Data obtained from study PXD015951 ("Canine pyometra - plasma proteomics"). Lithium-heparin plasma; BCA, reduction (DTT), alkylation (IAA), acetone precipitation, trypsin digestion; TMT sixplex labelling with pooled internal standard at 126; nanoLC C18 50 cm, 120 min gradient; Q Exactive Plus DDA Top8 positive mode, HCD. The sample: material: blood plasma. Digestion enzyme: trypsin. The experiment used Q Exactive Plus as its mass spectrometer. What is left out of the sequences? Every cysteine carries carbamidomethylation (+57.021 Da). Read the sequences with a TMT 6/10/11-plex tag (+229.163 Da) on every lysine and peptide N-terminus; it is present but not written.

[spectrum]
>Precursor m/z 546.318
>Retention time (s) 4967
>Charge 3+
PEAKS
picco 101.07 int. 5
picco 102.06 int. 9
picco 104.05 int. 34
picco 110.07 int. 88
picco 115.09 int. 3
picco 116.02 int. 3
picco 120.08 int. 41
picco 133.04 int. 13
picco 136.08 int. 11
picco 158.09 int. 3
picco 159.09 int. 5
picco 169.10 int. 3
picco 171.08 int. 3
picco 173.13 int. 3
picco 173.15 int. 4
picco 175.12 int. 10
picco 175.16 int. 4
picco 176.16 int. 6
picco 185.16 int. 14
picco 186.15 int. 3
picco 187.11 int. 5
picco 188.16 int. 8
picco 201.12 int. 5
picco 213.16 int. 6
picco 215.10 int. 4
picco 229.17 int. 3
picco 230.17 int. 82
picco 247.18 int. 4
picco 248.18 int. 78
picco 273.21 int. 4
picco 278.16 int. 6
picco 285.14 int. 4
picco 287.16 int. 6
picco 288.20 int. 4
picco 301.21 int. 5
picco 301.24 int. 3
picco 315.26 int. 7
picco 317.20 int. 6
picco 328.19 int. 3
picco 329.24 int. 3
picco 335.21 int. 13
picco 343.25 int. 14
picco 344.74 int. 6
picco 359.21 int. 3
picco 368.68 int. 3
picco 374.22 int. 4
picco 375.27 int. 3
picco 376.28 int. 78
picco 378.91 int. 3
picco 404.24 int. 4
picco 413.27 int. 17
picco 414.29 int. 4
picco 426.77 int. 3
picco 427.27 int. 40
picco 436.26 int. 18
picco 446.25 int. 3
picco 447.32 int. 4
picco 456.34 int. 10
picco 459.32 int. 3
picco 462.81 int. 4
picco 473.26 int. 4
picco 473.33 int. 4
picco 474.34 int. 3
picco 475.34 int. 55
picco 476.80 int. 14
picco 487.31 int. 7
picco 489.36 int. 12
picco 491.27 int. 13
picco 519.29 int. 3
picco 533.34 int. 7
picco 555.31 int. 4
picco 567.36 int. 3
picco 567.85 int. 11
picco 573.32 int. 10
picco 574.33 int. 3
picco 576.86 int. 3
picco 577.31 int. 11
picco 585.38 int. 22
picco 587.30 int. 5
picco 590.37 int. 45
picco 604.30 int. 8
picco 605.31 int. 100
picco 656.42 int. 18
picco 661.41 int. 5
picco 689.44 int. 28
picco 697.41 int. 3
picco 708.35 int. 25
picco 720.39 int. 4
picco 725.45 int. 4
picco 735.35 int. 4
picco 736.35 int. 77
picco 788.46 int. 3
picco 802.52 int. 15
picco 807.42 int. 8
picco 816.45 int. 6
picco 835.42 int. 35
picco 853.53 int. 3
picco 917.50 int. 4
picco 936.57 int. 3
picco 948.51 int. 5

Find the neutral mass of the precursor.
It is 1635.932 Da, since (m/z − 1.00728) × 3 gives that value.

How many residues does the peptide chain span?
11 residues in total.

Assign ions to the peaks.
immonium M 104.05, cleaved tag 230.17, b1 317.20, int(IVD) 328.19, y1 376.28, b2 404.24, b3-H2O 473.26, y2 475.34, b3 491.27, b4-H2O 587.30, y3 590.37, b4 605.31, y4 689.44, a5 708.35, b5 736.35, y5 802.52, a6 807.42, b6 835.42, b7 948.51

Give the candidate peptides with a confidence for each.
SSSNMVIVDVK 99%

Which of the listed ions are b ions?
b1, b2, b3, b4, b5, b6 and b7.

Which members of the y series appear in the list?
y1, y2, y3, y4 and y5.

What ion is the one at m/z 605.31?
m/z 605.31: b4, the first 4 residues (SSSN), charge 1+.

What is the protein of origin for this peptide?
Pregnancy zone protein-like (LOC611458, A0A8P0NTM6), residues 1376 to 1386; number of other genes with the same peptide: 10.